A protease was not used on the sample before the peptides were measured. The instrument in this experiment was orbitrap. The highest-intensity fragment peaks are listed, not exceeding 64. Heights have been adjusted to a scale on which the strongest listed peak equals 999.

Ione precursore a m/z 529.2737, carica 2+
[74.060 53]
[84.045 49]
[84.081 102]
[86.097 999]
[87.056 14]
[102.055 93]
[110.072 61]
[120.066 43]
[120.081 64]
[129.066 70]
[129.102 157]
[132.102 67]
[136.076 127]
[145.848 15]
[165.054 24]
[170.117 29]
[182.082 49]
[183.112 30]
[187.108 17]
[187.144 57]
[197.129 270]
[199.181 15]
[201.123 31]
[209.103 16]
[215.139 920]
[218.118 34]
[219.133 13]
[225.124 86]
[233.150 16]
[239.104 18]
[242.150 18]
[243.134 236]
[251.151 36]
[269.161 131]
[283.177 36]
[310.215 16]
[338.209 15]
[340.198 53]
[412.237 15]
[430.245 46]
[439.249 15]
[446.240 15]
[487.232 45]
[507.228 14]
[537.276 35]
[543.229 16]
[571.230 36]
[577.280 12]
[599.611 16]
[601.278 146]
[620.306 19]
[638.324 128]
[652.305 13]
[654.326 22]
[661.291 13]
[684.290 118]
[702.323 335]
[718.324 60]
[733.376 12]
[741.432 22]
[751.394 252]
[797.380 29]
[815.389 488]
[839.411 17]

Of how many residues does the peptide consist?
Peptide length = 9 residues.

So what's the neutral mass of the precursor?
The calculation (m/z − 1.00728) × 2 returns 1056.533 Da.

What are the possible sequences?
EIITNM[Oxidation]AHL
Chance of being right: 0.99

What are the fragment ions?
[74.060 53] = immonium T
[84.045 49] = immonium E-H2O
[84.081 102] = ?
[86.097 999] = immonium L/I
[87.056 14] = immonium N
[102.055 93] = a1
[110.072 61] = immonium H
[120.066 43] = ?
[120.081 64] = ?
[129.066 70] = ?
[129.102 157] = ?
[132.102 67] = y1
[136.076 127] = ?
[145.848 15] = ?
[165.054 24] = ?
[170.117 29] = ?
[182.082 49] = ?
[183.112 30] = ?
[187.108 17] = ?
[187.144 57] = ?
[197.129 270] = ?
[199.181 15] = ?
[201.123 31] = ?
[209.103 16] = int(AH)
[215.139 920] = a2
[218.118 34] = ?
[219.133 13] = ?
[225.124 86] = b2-H2O
[233.150 16] = ?
[239.104 18] = ?
[242.150 18] = ?
[243.134 236] = b2
[251.151 36] = y2-H2O
[269.161 131] = y2
[283.177 36] = ?
[310.215 16] = ?
[338.209 15] = b3-H2O
[340.198 53] = y3
[412.237 15] = ?
[430.245 46] = ?
[439.249 15] = ?
[446.240 15] = ?
[487.232 45] = y4
[507.228 14] = ?
[537.276 35] = y5-CH4SO
[543.229 16] = ?
[571.230 36] = ?
[577.280 12] = ?
[599.611 16] = ?
[601.278 146] = y5
[620.306 19] = ?
[638.324 128] = y6-CH4SO
[652.305 13] = ?
[654.326 22] = ?
[661.291 13] = ?
[684.290 118] = ?
[702.323 335] = y6
[718.324 60] = ?
[733.376 12] = ?
[741.432 22] = ?
[751.394 252] = ?
[797.380 29] = ?
[815.389 488] = ?
[839.411 17] = ?

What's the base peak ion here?
What appears at m/z 86.097 is immonium L/I, namely the immonium ion of leucine or isoleucine.